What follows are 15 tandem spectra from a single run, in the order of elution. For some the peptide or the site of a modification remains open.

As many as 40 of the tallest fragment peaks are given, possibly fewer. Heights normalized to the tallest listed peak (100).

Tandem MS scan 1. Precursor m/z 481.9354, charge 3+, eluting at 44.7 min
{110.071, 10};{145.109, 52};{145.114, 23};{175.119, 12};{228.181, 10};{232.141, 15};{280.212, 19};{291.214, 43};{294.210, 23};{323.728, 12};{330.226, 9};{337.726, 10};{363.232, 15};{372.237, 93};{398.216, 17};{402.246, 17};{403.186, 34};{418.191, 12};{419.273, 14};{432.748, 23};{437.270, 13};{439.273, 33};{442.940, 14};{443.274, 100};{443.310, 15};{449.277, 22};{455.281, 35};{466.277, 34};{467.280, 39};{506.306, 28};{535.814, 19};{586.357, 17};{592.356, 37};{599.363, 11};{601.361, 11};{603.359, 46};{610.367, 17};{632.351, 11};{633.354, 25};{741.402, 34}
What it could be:
1. [+144.1021]-LGK[+144.1021]SS[+79.9663]PSQK[+144.1021] 50%
2. [+144.1021]-IGK[+144.1021]SS[+79.9663]PSQK[+144.1021] 50%
Mass alone cannot separate the I and L versions.
Measured neutral mass: 1442.784 Da
Marked peaks under the best match: 291.214: y1, 419.273: y2, 506.306: y3, 603.359: y4, 294.210: b3^2, 337.726: b4^2, 402.246: y2-17, 372.237: b5-98^2, 449.277: precursor-98^3, 145.109: intact tag

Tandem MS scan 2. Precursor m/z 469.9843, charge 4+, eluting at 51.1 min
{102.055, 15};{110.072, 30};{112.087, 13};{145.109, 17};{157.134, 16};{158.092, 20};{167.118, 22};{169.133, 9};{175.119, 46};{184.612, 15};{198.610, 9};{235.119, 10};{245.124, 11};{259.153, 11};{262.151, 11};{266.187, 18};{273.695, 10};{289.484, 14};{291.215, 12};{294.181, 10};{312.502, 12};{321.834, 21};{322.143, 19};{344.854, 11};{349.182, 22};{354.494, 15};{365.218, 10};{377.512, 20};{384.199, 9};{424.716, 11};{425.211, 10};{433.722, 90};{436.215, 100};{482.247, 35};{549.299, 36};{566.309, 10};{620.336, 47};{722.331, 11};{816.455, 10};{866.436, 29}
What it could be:
1. [+144.1021]-NHSGSRT[+79.9663]PPVALSSSR 50%
2. [+144.1021]-NHS[+79.9663]GSRTPPVALSSSR 30%
3. [+144.1021]-NHSGS[+79.9663]RTPPVALSSSR 15%
Localization is not certain.
Measured neutral mass: 1875.908 Da
Marked peaks under the best match: 175.119: y1, 262.151: y2, 349.182: y3, 436.215: y4, 549.299: y5, 620.336: y6, 816.455: y8, 259.153: b1, 198.610: b2^2, 322.143: b7^3, 354.494: b8^3, 158.092: y1-17, 245.124: y2-17, 866.436: b7-98, 433.722: b7-98^2, 482.247: b8-98^2, 294.181: int. PPV, 365.218: int. PPVA, 110.072: imm H, 112.087: imm R-17, 145.109: intact tag

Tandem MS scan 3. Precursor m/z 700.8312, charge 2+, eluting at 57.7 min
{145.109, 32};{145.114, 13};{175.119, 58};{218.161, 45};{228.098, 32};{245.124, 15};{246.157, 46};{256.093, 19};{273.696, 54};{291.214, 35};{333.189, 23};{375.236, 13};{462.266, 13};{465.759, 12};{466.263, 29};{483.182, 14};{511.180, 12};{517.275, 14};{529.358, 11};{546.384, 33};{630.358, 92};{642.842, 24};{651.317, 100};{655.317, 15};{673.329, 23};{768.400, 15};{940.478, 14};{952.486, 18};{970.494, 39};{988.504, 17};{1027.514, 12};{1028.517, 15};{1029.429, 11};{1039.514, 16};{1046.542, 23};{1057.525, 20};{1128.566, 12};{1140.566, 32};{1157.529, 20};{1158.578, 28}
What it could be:
1. [+144.1021]-TSPSSS[+79.9663]PASLSR 80%
2. [+144.1021]-TSPSS[+79.9663]SPASLSR 15%
Localization is not certain.
Measured neutral mass: 1399.648 Da
Marked peaks under the best match: 175.119: y1, 375.236: y3, 462.266: y4, 630.358: y6, 246.157: b1, 333.189: b2, 517.275: b4, 245.124: y2-17, 970.494: y10-98, 1057.525: y11-98, 673.329: b6-98, 1128.566: b11-98, 218.161: a1, 145.109: intact tag

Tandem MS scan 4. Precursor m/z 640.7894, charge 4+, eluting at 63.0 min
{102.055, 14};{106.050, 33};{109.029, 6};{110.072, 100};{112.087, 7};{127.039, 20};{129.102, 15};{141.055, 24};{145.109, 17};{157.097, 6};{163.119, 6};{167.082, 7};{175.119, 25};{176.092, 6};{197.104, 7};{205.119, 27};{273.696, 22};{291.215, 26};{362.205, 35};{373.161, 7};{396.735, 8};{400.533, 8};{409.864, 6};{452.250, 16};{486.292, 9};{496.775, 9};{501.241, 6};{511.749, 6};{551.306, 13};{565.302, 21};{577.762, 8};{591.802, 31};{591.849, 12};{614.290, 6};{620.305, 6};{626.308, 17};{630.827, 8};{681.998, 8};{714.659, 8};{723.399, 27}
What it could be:
1. [+144.1021]-RGQPAS[+79.9663]PTAHMVSHSHS[+79.9663]PSVVS 55%
2. [+144.1021]-RGQPAS[+79.9663]PTAHMVSHSHSPS[+79.9663]VVS 10%
3. [+144.1021]-RGQPAS[+79.9663]PTAHMVSHS[+79.9663]HSPSVVS 10%
4. [+144.1021]-RGQPAS[+79.9663]PTAHMVS[+79.9663]HSHSPSVVS 10%
Localization is not certain.
Measured neutral mass: 2559.128 Da
Marked peaks under the best match: 106.050: y1, 205.119: y2, 486.292: b3, 614.290: b10^2, 409.864: b10^3, 723.399: b6-98, 362.205: b6-98^2, 501.241: b8-18^2, 496.775: b9-98^2, 565.302: b10-98^2, 630.827: b11-98^2, 110.072: imm H, 112.087: imm R-17, 145.109: intact tag

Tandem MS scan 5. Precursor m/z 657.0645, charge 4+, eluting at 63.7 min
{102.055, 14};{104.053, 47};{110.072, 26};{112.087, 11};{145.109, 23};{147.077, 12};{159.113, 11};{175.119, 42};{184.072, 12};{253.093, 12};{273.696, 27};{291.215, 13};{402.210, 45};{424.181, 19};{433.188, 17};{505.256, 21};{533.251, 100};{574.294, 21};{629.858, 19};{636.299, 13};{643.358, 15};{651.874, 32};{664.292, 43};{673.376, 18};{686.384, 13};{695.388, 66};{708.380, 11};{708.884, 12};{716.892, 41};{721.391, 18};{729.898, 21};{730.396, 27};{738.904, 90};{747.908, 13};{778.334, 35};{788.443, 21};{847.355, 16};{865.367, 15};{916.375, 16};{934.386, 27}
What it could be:
1. [+144.1021]-EQMMNSSVSSGS[+79.9663]GSLRTSQK[+144.1021]R 30%
2. [+144.1021]-EQMMNSSVSSGSGSLRTS[+79.9663]QK[+144.1021]R 25%
3. [+144.1021]-EQMMNSSVSSGSGS[+79.9663]LRTSQK[+144.1021]R 20%
4. [+144.1021]-EQMMNSSVSSGSGSLRT[+79.9663]SQK[+144.1021]R 15%
Localization is not certain.
Measured neutral mass: 2624.229 Da
Marked peaks under the best match: 175.119: y1, 402.210: b2, 533.251: b3, 664.292: b4, 778.334: b5, 865.367: b6, 651.874: y11-98^2, 695.388: y12-98^2, 738.904: y13-98^2, 788.443: y14-98^2, 847.355: b6-18, 934.386: b7-18, 505.256: a3, 636.299: a4, 102.055: imm E, 104.053: imm M, 112.087: imm R-17, 145.109: intact tag

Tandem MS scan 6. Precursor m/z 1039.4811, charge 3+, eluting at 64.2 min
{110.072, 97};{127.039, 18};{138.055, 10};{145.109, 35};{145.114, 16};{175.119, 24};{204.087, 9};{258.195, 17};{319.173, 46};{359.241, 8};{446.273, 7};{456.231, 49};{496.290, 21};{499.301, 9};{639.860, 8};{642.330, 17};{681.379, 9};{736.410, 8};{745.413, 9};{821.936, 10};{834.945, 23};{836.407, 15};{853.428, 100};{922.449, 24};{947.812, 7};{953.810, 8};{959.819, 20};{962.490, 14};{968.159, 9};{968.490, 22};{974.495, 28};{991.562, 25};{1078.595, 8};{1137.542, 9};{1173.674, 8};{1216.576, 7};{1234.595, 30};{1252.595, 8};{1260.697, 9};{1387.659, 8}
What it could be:
1. [+144.1021]-LTSASK[+144.1021]DSLST[+79.9663]HTSPSQS[+79.9663]PNSVHGSR 40%
2. [+144.1021]-LTSASK[+144.1021]DSLSTHTS[+79.9663]PSQS[+79.9663]PNSVHGSR 35%
3. [+144.1021]-LTSASK[+144.1021]DSLS[+79.9663]THTSPSQS[+79.9663]PNSVHGSR 20%
Localization is not certain.
Measured neutral mass: 3115.421 Da
Marked peaks under the best match: 175.119: y1, 319.173: y3, 456.231: y4, 642.330: y6, 853.428: y8, 258.195: b1, 359.241: b2, 446.273: b3, 991.562: b7, 496.290: b7^2, 1078.595: b8, 639.860: b10^2, 836.407: y8-17, 922.449: y9-98, 1137.542: y11-98, 1234.595: y12-98, 499.301: b4-18, 1173.674: b9-18, 1260.697: b10-18, 681.379: b11-98^2, 110.072: imm H, 145.109: intact tag

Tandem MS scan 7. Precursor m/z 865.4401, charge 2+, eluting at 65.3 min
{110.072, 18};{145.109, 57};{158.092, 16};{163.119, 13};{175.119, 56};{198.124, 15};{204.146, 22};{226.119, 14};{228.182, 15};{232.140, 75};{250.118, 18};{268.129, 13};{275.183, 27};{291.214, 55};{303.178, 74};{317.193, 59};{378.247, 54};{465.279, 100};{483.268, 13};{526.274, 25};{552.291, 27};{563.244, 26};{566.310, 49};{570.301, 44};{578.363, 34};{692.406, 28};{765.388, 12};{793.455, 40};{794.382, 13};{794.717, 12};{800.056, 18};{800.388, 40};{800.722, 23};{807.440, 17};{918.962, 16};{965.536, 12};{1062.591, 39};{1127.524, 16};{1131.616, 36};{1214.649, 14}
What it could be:
1. [+144.1021]-SAPTS[+79.9663]PTATNISSK[+144.1021] 85%
2. [+144.1021]-SAPT[+79.9663]SPTATNISSK[+144.1021] 5%
Localization is not certain.
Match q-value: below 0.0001
Measured neutral mass: 1728.866 Da
Marked peaks under the best match: 291.214: y1, 378.247: y2, 465.279: y3, 578.363: y4, 692.406: y5, 793.455: y6, 965.536: y8, 483.268: y8^2, 1062.591: y9, 232.140: b1, 303.178: b2, 1131.616: y10-98, 566.310: y10-98^2, 570.301: b5-98, 204.146: a1, 275.183: a2, 145.109: intact tag

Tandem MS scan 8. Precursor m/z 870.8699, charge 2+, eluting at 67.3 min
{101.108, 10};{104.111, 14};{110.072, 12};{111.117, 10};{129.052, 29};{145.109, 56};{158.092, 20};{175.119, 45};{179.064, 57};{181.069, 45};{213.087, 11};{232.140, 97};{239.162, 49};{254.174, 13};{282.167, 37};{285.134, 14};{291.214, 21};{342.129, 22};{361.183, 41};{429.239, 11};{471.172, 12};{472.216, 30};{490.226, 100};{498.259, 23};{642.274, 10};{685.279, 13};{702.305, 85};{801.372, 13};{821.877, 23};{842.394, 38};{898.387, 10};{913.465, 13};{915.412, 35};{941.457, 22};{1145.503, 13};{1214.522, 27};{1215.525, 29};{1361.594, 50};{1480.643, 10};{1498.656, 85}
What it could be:
1. [+144.1021]-HFS[+79.9663]TENVPDEEGR 99%
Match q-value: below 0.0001
Measured neutral mass: 1739.725 Da
Marked peaks: 175.119: y1, 232.140: y2, 361.183: y3, 490.226: y4, 702.305: y6, 801.372: y7, 915.412: y8, 1145.503: y10, 282.167: b1, 429.239: b2, 158.092: y1-17, 472.216: y4-18, 685.279: y6-17, 898.387: y8-17, 1214.522: y11-98, 1361.594: y12-98, 498.259: b3-98, 842.394: b6-98, 941.457: b7-98, 254.174: a1, 821.877: precursor-98^2, 213.087: int. PD, 342.129: int. PDE, 471.172: int. PDEE, 110.072: imm H, 145.109: intact tag, 1215.525: y11-98 iso1

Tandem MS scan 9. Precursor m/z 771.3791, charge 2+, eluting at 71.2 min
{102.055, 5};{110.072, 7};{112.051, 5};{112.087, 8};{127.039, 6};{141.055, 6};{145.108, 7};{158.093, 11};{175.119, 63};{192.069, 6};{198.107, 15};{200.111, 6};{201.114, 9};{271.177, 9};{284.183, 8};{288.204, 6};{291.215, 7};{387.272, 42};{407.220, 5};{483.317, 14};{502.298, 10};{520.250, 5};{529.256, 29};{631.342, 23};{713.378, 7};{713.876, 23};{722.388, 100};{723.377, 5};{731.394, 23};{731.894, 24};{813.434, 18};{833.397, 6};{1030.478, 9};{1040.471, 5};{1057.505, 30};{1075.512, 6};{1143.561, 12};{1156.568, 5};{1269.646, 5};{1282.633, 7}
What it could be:
1. [+144.1021]-RLS[+79.9663]QSDEDVIR 90%
2. [+144.1021]-RLSQS[+79.9663]DEDVIR 10%
Localization is not certain.
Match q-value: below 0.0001
Measured neutral mass: 1540.744 Da
Marked peaks under the best match: 175.119: y1, 288.204: y2, 387.272: y3, 502.298: y4, 631.342: y5, 833.397: y7, 158.093: y1-17, 271.177: y2-17, 1030.478: y9-98, 1143.561: y10-98, 483.317: b3-98, 813.434: b6-98, 407.220: b6-98^2, 1057.505: b8-98, 529.256: b8-98^2, 1156.568: b9-98, 1269.646: b10-98, 722.388: precursor-98^2, 102.055: imm E, 112.087: imm R-17, 145.108: intact tag

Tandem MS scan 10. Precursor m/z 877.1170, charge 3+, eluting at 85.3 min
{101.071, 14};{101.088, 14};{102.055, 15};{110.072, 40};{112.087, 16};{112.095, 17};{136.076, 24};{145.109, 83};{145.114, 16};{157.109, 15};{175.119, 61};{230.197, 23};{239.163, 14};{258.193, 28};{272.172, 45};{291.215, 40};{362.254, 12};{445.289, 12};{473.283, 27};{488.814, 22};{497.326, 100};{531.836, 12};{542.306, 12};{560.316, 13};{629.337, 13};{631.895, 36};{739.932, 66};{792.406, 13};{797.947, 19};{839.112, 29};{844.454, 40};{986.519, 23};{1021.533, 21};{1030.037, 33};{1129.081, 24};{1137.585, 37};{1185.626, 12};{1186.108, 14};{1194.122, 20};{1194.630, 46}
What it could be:
1. [+144.1021]-LSQSSYQDSESLS[+79.9663]PPRK[+144.1021]VPR 85%
2. anything else 15%
Measured neutral mass: 2628.329 Da
Marked peaks: 175.119: y1, 272.172: y2, 497.326: y7^2, 258.193: b1, 473.283: b3, 560.316: b4, 157.109: y1-18, 488.814: y7-17^2, 531.836: y8-98^2, 631.895: y10-98^2, 739.932: y12-98^2, 986.519: y16-98^2, 1030.037: y17-98^2, 1137.585: y19-98^2, 542.306: b4-18, 629.337: b5-18, 792.406: b6-18, 230.197: a1, 445.289: a3, 844.454: precursor-98^3, 101.071: imm Q, 102.055: imm E, 112.087: imm R-17, 136.076: imm Y, 145.109: intact tag

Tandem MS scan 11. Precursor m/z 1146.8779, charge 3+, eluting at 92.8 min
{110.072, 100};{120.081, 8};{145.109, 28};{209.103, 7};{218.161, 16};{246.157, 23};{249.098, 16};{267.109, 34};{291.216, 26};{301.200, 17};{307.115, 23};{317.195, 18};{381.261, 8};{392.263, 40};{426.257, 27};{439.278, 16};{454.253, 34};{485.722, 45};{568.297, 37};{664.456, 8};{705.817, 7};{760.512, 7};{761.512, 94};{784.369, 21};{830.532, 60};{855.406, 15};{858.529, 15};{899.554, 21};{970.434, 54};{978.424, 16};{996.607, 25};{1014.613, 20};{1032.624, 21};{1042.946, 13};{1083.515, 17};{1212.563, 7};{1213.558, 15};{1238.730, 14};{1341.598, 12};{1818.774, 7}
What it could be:
1. [+144.1021]-TAHNSEADLEESFNEHELEPSS[+79.9663]PK[+144.1021]TK[+144.1021] 95%
Measured neutral mass: 3437.612 Da
Marked peaks: 291.216: y1, 392.263: y2, 664.456: y3, 761.512: y4, 381.261: y4^2, 246.157: b1, 317.195: b2, 454.253: b3, 568.297: b4, 784.369: b6, 855.406: b7, 970.434: b8, 485.722: b8^2, 1083.515: b9, 1212.563: b10, 1341.598: b11, 1818.774: b15, 978.424: b16^2, 1042.946: b17^2, 830.532: y5-98, 1014.613: y7-98, 705.817: b12-18^2, 218.161: a1, 426.257: a3, 209.103: int. AH, 249.098: int. EH-18, 267.109: int. EH, 110.072: imm H, 120.081: imm F, 145.109: intact tag

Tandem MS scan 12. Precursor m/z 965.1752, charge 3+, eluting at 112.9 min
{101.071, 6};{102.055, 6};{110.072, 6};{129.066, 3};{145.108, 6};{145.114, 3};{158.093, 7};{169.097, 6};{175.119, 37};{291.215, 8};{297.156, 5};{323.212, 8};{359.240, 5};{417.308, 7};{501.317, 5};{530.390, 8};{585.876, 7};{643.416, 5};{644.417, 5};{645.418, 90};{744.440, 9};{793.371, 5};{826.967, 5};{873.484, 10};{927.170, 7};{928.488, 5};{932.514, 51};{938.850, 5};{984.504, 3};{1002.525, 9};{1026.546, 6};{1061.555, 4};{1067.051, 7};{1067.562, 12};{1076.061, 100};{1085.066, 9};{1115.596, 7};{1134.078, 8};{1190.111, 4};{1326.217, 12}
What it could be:
1. [+144.1021]-K[+144.1021]LDPAQSAS[+79.9663]RENLLEEQGSIALR 45%
2. [+144.1021]-K[+144.1021]LDPAQS[+79.9663]ASRENLLEEQGSIALR 40%
Localization is not certain.
Measured neutral mass: 2892.504 Da
Marked peaks under the best match: 175.119: y1, 359.240: y3, 744.440: y7, 873.484: y8, 1002.525: y9, 1115.596: y10, 417.308: b1, 530.390: b2, 645.418: b3, 323.212: b3^2, 158.093: y1-17, 984.504: y9-18, 1076.061: y20-98^2, 1190.111: y22-98^2, 1026.546: b16-98^2, 932.514: precursor-98^3, 169.097: int. PA, 297.156: int. PAQ, 101.071: imm Q, 102.055: imm E, 145.108: intact tag

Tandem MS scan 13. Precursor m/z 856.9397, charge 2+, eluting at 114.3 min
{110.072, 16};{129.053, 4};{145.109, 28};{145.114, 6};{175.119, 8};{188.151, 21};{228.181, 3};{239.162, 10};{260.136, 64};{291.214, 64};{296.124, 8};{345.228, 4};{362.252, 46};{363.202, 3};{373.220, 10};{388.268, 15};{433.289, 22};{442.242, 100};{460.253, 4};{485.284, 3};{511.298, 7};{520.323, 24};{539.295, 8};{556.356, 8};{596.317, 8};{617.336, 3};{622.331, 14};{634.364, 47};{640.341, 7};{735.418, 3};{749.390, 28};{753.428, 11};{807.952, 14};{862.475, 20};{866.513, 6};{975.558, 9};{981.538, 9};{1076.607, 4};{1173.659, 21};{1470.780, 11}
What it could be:
1. [+144.1021]-DLS[+79.9663]PTLLDNSAAK[+144.1021] 99%
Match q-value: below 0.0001
Measured neutral mass: 1711.865 Da
Marked peaks: 291.214: y1, 362.252: y2, 433.289: y3, 520.323: y4, 634.364: y5, 749.390: y6, 862.475: y7, 975.558: y8, 1076.607: y9, 1173.659: y10, 260.136: b1, 373.220: b2, 617.336: y5-17, 442.242: b3-98, 539.295: b4-98, 640.341: b5-98, 753.428: b6-98, 866.513: b7-98, 981.538: b8-98, 345.228: a2, 807.952: precursor-98^2, 145.109: intact tag

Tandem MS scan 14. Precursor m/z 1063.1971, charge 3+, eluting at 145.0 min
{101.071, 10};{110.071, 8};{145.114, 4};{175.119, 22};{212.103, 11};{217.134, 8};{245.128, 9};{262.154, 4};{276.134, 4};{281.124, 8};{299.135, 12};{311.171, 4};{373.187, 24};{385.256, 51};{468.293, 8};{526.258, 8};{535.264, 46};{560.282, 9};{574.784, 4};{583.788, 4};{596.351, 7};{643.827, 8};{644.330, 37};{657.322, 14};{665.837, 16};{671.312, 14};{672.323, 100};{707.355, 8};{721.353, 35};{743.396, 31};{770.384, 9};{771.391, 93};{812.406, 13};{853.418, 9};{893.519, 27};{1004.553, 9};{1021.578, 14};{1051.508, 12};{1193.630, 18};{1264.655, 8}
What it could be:
1. [+144.1021]-FGGEHVPNSPFQVTALAGDQPTVQT[+79.9663]PLR 98%
Measured neutral mass: 3186.569 Da
Marked peaks: 175.119: y1, 385.256: y3, 560.282: y9^2, 535.264: b4, 672.323: b5, 771.391: b6, 583.788: b10^2, 657.322: b11^2, 721.353: b12^2, 468.293: y4-98, 596.351: y5-98, 893.519: y8-98, 1021.578: y9-98, 1193.630: y11-98, 1264.655: y12-98, 1051.508: b9-18, 526.258: b9-18^2, 574.784: b10-18^2, 812.406: b14-18^2, 644.330: a5, 743.396: a6, 212.103: int. PN, 217.134: int. PF-28, 245.128: int. PF, 276.134: int. FQ, 281.124: int. PNS-18, 299.135: int. PNS, 311.171: int. VPN, 373.187: int. PFQ, 671.312: int. PNSPFQ, 101.071: imm Q, 110.071: imm H

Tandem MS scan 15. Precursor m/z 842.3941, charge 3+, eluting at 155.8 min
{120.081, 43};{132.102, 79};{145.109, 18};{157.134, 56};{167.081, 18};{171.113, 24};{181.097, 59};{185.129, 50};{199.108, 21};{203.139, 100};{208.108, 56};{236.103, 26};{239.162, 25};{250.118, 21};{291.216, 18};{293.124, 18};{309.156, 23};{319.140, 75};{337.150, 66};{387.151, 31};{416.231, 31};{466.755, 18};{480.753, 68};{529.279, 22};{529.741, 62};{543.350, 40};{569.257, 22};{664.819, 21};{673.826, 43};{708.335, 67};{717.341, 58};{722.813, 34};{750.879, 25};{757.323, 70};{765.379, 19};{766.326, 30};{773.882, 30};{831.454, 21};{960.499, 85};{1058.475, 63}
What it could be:
1. [+144.1021]-K[+144.1021]GS[+79.9663]SSNEPSSDSLSS[+79.9663]PTLLAL 25%
2. [+144.1021]-K[+144.1021]GSSS[+79.9663]NEPSSDSLSS[+79.9663]PTLLAL 20%
3. [+144.1021]-K[+144.1021]GSS[+79.9663]SNEPSSDSLSS[+79.9663]PTLLAL 15%
4. [+144.1021]-K[+144.1021]GS[+79.9663]SSNEPSSDSLSSPT[+79.9663]LLAL 5%
5. anything else 35%
Localization is not certain.
Measured neutral mass: 2524.160 Da
Marked peaks under the best match: 132.102: y1, 203.139: y2, 1058.475: b7, 529.741: b7^2, 722.813: b11^2, 766.326: b12^2, 185.129: y2-18, 543.350: b3-98, 831.454: b6-98, 416.231: b6-98^2, 960.499: b7-98, 480.753: b7-98^2, 529.279: b8-98^2, 569.257: b8-18^2, 673.826: b11-98^2, 717.341: b12-98^2, 757.323: b12-18^2, 773.882: b13-98^2, 171.113: int. PT-28, 181.097: int. PT-18, 199.108: int. PT, 387.151: int. PSSD, 145.109: intact tag

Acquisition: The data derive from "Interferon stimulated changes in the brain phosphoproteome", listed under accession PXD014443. The origin of the sample is Mus musculus. Sample conditions: material: primary astrocytes; extract: singly phosphorylated peptides; fraction: 2. Enzyme used for proteolysis: trypsin. Acquisition instrument: Q Exactive.